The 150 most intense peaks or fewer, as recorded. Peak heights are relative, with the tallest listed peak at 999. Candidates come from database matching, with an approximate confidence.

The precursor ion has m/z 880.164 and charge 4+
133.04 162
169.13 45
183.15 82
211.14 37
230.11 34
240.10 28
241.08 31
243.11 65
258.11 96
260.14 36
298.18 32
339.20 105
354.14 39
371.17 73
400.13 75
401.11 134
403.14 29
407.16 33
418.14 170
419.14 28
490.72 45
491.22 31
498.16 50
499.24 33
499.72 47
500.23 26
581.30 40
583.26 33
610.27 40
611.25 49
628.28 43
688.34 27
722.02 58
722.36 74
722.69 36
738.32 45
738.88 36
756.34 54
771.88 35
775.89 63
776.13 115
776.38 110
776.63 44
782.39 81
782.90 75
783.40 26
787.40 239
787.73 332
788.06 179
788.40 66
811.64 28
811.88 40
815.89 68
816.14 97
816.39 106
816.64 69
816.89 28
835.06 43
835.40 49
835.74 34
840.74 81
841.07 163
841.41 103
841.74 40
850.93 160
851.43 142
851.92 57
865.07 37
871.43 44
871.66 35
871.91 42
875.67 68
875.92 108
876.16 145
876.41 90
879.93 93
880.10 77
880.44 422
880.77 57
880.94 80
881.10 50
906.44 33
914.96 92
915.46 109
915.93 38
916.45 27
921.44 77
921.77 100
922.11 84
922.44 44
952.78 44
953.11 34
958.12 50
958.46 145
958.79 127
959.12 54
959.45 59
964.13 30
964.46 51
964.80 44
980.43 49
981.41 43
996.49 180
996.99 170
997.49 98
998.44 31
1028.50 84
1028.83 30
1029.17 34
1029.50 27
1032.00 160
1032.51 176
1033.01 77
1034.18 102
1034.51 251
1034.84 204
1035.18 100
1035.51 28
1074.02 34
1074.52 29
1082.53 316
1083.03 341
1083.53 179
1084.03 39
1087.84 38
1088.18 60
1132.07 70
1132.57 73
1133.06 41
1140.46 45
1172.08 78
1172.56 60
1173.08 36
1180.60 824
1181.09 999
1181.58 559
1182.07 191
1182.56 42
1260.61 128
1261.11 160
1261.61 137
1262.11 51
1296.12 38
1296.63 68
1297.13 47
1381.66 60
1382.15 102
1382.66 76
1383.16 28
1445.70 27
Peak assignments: 133.04 imm C(cam), 183.15 internal-PL-CO, 211.14 internal-PL, 230.11 a2, 240.10 b2-H2O, 241.08 b2-NH3, 243.11 internal-NQ, 258.11 b2, 298.18 internal-PVT, 339.20 internal-PLQ, 400.13 b3-H2O, 401.11 b3-NH3, 403.14 internal-GNAC[+57.0215], 418.14 b3, 419.14 b3 isotope, 498.16 b4-NH3, 499.24 internal-C[+57.0215]PLQ, 581.30 internal-PLQGNA, 610.27 b5-H2O, 611.25 b5-NH3, 628.28 b5, 688.34 y17+++, 722.02 y18+++, 722.36 y18+++ isotope, 722.69 y18+++ 2nd isotope, 738.32 b6-H2O, 738.88 y12++, 756.34 b6, 775.89 y27++++, 776.13 y27++++ isotope, 776.38 y27++++ 2nd isotope, 776.63 y27++++ 3rd isotope, 782.39 y13++, 782.90 y13++ isotope, 783.40 y13++ 2nd isotope, 787.40 y20+++, 787.73 y20+++ isotope, 788.06 y20+++ 2nd isotope, 788.40 y20+++ 3rd isotope, 815.89 y28++++, 816.14 y28++++ isotope, 816.39 y28++++ 2nd isotope, 816.64 y28++++ 3rd isotope, 840.74 y21+++, 841.07 y21+++ isotope, 841.41 y21+++ 2nd isotope, 841.74 y21+++ 3rd isotope, 850.93 y14++, 851.43 y14++ isotope, 851.92 y14++ 2nd isotope, 875.67 precursor-H2O++++, 875.92 precursor-NH3++++, 906.44 y15-NH3++, 914.96 y15++, 915.46 y15++ isotope, 921.44 y24+++, 921.77 y24+++ isotope, 922.11 y24+++ 2nd isotope, 922.44 y24+++ 3rd isotope, 964.13 y25+++, 964.46 y25+++ isotope, 964.80 y25+++ 2nd isotope, 980.43 b9-H2O, 981.41 b9-NH3, 996.49 y16++, 996.99 y16++ isotope, 997.49 y16++ 2nd isotope, 998.44 b9, 1032.00 y17++, 1032.51 y17++ isotope, 1033.01 y17++ 2nd isotope, 1034.18 y27+++, 1034.51 y27+++ isotope, 1034.84 y27+++ 2nd isotope, 1035.18 y27+++ 3rd isotope, 1074.02 y18-NH3++, 1074.52 y18-NH3++ isotope, 1082.53 y18++, 1083.03 y18++ isotope, 1083.53 y18++ 2nd isotope, 1084.03 y18++ 3rd isotope, 1132.07 y19++, 1132.57 y19++ isotope, 1133.06 y19++ 2nd isotope, 1140.46 b10-H2O, 1172.08 y20-NH3++, 1180.60 y20++, 1181.09 y20++ isotope, 1181.58 y20++ 2nd isotope, 1260.61 y21++, 1261.11 y21++ isotope, 1261.61 y21++ 2nd isotope, 1262.11 y21++ 3rd isotope, 1296.12 y22++, 1296.63 y22++ isotope, 1297.13 y22++ 2nd isotope, 1381.66 y24++, 1382.15 y24++ isotope, 1382.66 y24++ 2nd isotope, 1383.16 y24++ 3rd isotope, 1445.70 y25++
Rank 1: QEC[+57.0215]PLQGNAC[+57.0215]PVTAYQHSFQVENQELSRAR - 99%
PTMs: carbamidomethylation on C3 and carbamidomethylation on C10 | Intensity explained: 79% | Neutral mass: 3516.627 Da

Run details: Recorded for this sample: run type: standard. MS2 fragmentation method: HCD. Material: synthetic peptides.